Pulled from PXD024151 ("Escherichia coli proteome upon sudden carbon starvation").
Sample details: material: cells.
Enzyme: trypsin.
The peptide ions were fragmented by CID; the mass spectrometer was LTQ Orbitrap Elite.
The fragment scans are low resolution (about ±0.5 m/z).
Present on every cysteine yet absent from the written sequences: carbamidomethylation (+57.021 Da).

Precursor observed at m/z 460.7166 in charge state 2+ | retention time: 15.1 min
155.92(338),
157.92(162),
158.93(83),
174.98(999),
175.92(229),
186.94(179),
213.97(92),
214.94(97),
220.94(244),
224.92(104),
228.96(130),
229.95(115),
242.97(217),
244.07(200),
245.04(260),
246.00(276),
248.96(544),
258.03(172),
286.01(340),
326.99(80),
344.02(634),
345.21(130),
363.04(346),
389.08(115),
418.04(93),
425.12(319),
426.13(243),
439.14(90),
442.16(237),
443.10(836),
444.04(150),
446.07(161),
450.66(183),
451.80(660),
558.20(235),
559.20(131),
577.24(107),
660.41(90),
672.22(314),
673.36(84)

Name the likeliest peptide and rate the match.
- [Gln->pyro-Glu]-QHNTLTSH [0.99]

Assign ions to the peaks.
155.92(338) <y1>,
157.92(162) <n/a>,
158.93(83) <n/a>,
174.98(999) <n/a>,
175.92(229) <n/a>,
186.94(179) <n/a>,
213.97(92) <n/a>,
214.94(97) <n/a>,
220.94(244) <a2>,
224.92(104) <n/a>,
228.96(130) <y4^2+>,
229.95(115) <n/a>,
242.97(217) <y2>,
244.07(200) <n/a>,
245.04(260) <n/a>,
246.00(276) <n/a>,
248.96(544) <b2>,
258.03(172) <n/a>,
286.01(340) <n/a>,
326.99(80) <n/a>,
344.02(634) <y3>,
345.21(130) <n/a>,
363.04(346) <b3>,
389.08(115) <n/a>,
418.04(93) <n/a>,
425.12(319) <n/a>,
426.13(243) <n/a>,
439.14(90) <y4-18>,
442.16(237) <n/a>,
443.10(836) <n/a>,
444.04(150) <n/a>,
446.07(161) <b4-18>,
450.66(183) <n/a>,
451.80(660) <p-18^2+>,
558.20(235) <y5>,
559.20(131) <n/a>,
577.24(107) <b5>,
660.41(90) <n/a>,
672.22(314) <y6>,
673.36(84) <y6 13C>

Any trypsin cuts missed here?
No, none.

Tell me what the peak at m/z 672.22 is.
m/z: 672.22 | Ion: y6 | Description: the last 6 residues (NTLTSH), charge 1+